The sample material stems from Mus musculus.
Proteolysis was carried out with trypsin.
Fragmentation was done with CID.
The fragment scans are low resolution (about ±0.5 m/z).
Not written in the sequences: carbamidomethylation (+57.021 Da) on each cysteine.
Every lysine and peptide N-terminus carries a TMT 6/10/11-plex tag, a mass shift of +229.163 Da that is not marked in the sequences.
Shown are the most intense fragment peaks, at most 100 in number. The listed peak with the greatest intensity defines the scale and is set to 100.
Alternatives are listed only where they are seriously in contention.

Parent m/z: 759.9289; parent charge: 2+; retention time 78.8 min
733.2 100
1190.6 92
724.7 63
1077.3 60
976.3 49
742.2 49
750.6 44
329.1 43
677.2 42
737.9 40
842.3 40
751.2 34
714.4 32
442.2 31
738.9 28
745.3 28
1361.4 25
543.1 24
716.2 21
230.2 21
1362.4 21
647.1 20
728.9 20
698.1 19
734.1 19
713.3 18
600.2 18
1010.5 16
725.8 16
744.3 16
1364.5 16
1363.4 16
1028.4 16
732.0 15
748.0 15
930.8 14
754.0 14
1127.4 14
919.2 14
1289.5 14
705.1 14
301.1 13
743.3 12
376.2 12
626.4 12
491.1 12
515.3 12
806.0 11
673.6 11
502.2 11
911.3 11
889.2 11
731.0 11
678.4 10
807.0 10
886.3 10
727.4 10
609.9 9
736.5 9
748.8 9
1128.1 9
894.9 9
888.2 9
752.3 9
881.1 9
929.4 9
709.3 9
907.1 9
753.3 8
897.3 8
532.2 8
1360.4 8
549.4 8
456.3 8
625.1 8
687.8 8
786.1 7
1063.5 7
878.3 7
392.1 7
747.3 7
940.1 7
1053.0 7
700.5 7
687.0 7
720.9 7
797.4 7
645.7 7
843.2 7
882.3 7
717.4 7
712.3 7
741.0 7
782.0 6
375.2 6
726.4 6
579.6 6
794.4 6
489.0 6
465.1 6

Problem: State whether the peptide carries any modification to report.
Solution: The answer is no.

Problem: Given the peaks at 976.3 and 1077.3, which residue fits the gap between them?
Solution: Peak-to-peak difference 101.0; matches threonine (T), residue mass 101.0.

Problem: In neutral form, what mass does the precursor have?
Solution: A neutral mass of 1517.843 Da follows from (m/z − 1.00728) × 2.

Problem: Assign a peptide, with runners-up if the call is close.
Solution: VLTGLESVVCGR, almost certain

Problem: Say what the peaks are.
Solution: y3 (392.1), y4 (491.1), y6 (677.2), y8 (919.2), y9 (976.3), y10 (1077.3), y11 (1190.6), b1 (329.1), b2 (442.2), b3 (543.1), b4 (600.2), b5 (713.3), b6 (842.3), b7 (929.4), b8 (1028.4), b9 (1127.4), b8-18 (1010.5), a1 (301.1), a3 (515.3), precursor-18^2 (750.6), b6 iso1 (843.2)

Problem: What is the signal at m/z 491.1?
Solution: The ion observed at m/z 491.1 is y4. It represents the last 4 residues (VCGR), charge 1+.

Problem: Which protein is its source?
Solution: Mutated in colorectal cancers (Mcc, E9PWI3), residues 340 to 351.

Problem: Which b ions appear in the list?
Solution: b1, b2, b3, b4, b5, b6, b7, b8 and b9.

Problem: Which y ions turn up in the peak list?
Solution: y3, y4, y6, y8, y9, y10 and y11.